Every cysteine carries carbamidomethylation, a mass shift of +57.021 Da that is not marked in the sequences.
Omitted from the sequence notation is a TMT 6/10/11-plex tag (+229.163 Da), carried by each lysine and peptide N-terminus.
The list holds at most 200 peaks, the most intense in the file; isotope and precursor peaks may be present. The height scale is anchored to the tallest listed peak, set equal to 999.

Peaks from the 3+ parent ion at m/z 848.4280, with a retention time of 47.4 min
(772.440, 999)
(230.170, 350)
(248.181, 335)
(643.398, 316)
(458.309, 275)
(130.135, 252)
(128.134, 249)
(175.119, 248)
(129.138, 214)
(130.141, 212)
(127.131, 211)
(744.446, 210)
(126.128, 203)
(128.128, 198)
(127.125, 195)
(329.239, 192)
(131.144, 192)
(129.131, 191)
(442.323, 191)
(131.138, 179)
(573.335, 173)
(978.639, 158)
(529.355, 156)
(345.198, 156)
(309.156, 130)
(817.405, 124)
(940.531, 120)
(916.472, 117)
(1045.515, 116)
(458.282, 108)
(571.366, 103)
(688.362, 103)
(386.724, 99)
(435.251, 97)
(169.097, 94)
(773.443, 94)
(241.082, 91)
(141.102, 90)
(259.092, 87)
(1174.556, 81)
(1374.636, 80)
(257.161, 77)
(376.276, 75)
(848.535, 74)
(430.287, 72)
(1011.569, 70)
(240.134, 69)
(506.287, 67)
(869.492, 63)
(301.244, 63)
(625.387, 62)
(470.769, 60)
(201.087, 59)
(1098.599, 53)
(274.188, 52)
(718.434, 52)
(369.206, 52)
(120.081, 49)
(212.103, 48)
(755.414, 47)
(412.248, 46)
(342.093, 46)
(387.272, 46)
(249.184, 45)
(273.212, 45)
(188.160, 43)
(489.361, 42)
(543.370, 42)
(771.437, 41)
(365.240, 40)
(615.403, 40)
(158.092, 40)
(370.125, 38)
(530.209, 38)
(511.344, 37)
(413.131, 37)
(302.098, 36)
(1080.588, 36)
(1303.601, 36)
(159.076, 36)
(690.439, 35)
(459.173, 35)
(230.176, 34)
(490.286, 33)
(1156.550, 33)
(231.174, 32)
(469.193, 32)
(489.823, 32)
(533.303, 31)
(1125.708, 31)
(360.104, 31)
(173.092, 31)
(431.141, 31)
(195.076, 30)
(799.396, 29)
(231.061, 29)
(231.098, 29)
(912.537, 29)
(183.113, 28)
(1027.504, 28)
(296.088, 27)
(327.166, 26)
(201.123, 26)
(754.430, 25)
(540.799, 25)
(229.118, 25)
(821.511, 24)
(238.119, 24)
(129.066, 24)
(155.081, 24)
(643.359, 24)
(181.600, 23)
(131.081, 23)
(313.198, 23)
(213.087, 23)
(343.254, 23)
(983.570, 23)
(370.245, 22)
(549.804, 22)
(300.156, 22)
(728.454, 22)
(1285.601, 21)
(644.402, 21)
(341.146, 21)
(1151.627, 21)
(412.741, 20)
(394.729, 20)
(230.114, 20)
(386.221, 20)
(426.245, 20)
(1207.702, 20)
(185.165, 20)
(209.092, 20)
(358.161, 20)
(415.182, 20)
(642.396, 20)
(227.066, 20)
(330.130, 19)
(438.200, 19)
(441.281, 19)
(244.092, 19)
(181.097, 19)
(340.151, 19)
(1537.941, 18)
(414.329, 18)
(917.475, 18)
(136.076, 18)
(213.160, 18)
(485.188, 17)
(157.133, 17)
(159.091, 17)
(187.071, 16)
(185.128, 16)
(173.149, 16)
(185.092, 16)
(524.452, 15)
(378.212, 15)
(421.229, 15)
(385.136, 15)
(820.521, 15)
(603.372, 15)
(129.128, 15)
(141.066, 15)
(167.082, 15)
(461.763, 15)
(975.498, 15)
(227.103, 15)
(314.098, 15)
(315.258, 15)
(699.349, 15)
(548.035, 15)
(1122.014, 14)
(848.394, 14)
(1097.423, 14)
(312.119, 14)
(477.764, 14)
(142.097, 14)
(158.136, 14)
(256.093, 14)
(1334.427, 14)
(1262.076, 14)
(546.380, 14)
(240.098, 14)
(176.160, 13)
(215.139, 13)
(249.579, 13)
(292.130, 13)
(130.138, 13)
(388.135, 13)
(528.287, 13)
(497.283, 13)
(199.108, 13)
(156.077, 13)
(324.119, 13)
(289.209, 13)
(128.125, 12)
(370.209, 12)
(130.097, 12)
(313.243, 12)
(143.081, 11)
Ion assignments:
- 175.119: y1 +R
- 274.188: y2 +V
- 387.272: y3 +L
- 458.309: y4 +A
- 573.335: y5 +D
- 688.362: y6 +D
- 817.405: y7 +E
- 916.472: y8 +V
- 1045.515: y9 +E
- 1174.556: y10 +E
- 1303.601: y11 +E
- 1374.636: y12 +A
- 329.239: b1 +V
- 442.323: b2 +L
- 529.355: b3 +S
- 643.398: b4 +N
- 772.440: b5 +E
- 869.492: b6 +P
- 940.531: b7 +A
- 1011.569: b8 +A
- 1098.599: b9 +S
- 158.092: y1-NH3
- 257.161: y2-NH3
- 370.245: y3-NH3
- 441.281: y4-NH3
- 799.396: y7-H2O
- 1027.504: y9-H2O
- 1156.550: y10-H2O
- 1285.601: y11-H2O
- 511.344: b3-H2O
- 625.387: b4-H2O
- 754.430: b5-H2O
- 755.414: b5-NH3
- 1080.588: b9-H2O
- 1151.627: b10-H2O
- 301.244: a1
- 414.329: a2
- 615.403: a4
- 744.446: a5
- 912.537: a7
- 983.570: a8
- 131.081: int. AS-CO
- 141.066: int. AS-H2O
- 141.102: int. PA-CO
- 143.081: int. AA
- 157.133: int. AL-CO
- 159.076: int. AS
- 169.097: int. PA
- 173.092: int. AE-CO
- 183.113: int. LS-H2O
- 185.128: int. AL
- 185.165: int. LV-CO
- 187.071: int. DA
- 199.108: int. EP-CO
- 201.087: int. AE
- 201.123: int. LS
- 209.092: int. EP-H2O
- 212.103: int. AAS-H2O
- 213.160: int. LV
- 227.103: int. EP
- 229.118: int. EV
- 230.114: int. AAS
- 231.061: int. DD
- 231.098: int. EE-CO
- 240.134: int. PAA
- 241.082: int. EE-H2O
- 244.092: int. NE
- 259.092: int. EE
- 300.156: int. DAL
- 302.098: int. DDA
- 312.119: int. AEE-H2O
- 327.166: int. PAAS
- 330.130: int. AEE
- 340.151: int. EEV-H2O
- 341.146: int. NEP
- 342.093: int. EDD-H2O
- 358.161: int. EEV
- 360.104: int. EDD
- 370.125: int. EEE-H2O
- 388.135: int. EEE
- 415.182: int. DDAL
- 431.141: int. EDDA
- 459.173: int. AEEE
- 230.170: whole tag
- 126.128: reporter
- 127.125: reporter
- 127.131: reporter
- 128.125: reporter
- 128.128: reporter
- 128.134: reporter
- 129.128: reporter
- 129.131: reporter
- 129.138: reporter
- 130.135: reporter
- 130.138: reporter
- 130.141: reporter
- 131.138: reporter
- 131.144: reporter
- 644.402: b4 13C
- 773.443: b5 13C
- 917.475: y8 13C
Possible identities:
1. VLSNEPAASAAEEEVEDDALVR: 0.99
Modifications: only the fixed ones; Theoretical neutral mass: 2542.2601 Da; Precursor mass error: +0.8 ppm; Explained intensity: 71%; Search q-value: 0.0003; Order taken from the database: none

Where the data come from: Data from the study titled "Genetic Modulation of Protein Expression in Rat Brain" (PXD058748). This one is from Rattus norvegicus. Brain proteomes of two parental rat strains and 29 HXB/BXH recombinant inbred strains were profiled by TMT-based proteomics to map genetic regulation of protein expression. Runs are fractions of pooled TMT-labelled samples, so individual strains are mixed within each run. The sample: material: whole brain. enzyme=trypsin. Spectra were acquired by HCD fragmentation; the instrument was Orbitrap Fusion.